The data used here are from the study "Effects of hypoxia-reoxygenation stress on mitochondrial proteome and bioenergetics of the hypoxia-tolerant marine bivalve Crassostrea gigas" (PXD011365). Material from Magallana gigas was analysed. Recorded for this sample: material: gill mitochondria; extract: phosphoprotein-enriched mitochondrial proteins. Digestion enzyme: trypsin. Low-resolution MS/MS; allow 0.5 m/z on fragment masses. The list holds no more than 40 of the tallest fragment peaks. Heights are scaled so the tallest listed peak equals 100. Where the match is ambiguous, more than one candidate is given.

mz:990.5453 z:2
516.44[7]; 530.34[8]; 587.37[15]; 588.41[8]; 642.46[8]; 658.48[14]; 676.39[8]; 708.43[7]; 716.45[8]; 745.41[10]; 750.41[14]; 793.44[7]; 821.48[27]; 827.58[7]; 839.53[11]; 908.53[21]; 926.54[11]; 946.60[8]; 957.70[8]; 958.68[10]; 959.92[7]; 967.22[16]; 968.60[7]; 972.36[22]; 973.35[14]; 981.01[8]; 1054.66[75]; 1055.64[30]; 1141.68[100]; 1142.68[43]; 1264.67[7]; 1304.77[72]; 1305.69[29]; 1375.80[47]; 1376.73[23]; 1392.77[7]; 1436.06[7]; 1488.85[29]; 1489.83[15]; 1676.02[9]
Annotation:
| m/z | ion |
|---|---|
| 587.37 | b6-H2O+ |
| 588.41 | y6+ |
| 658.48 | b7-H2O+ |
| 676.39 | b7+ |
| 716.45 | y7+ |
| 745.41 | y14++ |
| 821.48 | b8-H2O+ |
| 827.58 | y8-NH3+ |
| 839.53 | b8+ |
| 908.53 | b9-H2O+ |
| 926.54 | b9+ |
| 957.70 | y9+ |
| 1054.66 | y10+ |
| 1055.64 | y10+ iso1 |
| 1141.68 | y11+ |
| 1142.68 | y11+ iso1 |
| 1264.67 | b12+ |
| 1304.77 | y12+ |
| 1305.69 | y12+ iso1 |
| 1375.80 | y13+ |
| 1376.73 | y13+ iso1 |
| 1392.77 | b13+ |
| 1488.85 | y14+ |
| 1489.83 | y14+ iso1 |
| 1676.02 | b16+ |
Proposed sequence: YGASILAYSPLQQGLLTGK
Confidence in the match: 0.99
Theoretical neutral mass: 1979.0728 Da
Share of listed intensity explained: 81%
Cleavages seen: 9 of 18
Neutral mass: 1979.076 Da
Order not fixed by the main ion series: Y1-I5, L11-Q12, G14-L16, T17-K19